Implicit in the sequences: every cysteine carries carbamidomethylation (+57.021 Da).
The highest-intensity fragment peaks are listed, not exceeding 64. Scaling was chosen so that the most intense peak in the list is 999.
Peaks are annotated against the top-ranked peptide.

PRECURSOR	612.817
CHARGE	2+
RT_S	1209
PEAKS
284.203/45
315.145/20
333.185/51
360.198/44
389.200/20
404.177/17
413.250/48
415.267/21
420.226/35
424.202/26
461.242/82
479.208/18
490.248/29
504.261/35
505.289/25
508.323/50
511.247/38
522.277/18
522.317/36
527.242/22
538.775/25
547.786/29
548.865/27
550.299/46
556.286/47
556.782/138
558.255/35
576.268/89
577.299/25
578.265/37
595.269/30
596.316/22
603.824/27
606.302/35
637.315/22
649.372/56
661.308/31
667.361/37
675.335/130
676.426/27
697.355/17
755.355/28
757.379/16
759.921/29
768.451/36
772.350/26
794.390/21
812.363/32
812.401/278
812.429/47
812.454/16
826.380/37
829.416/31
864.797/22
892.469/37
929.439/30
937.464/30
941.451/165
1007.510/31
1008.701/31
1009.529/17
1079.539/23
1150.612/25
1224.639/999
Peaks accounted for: 333.185: y3; 461.242: y5; 576.268: y6; 675.335: y7; 812.401: y8; 941.451: y9; 556.286: y11 2+; 284.203: b3; 413.250: b4; 550.299: b5; 649.372: b6; 892.469: b9; 1007.510: b10; 558.255: y6-H2O; 794.390: y8-H2O; 603.824: prec-H2O 2+; 1224.639: prec
Possible peptides:
1. IGIEHVDGADAK: 99%
Molecular formula: C52H85N15O19
Share of listed intensity explained: 60%
Bonds covered: 8 of 11
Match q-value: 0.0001
Neutral mass: 1223.619 Da
Residues whose order the peaks leave open: G2-I3, G8-A9, A11-K12

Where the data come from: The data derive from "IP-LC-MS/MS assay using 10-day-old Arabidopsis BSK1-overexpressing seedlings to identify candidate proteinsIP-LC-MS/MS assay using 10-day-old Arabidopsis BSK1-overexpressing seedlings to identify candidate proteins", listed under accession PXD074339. The biological source of the sample is Arabidopsis thaliana. Sample details: material: seedlings; time: 10 days; extract: anti-GFP immunoprecipitation. Digested with trypsin. Instrument: timsTOF Pro, CID.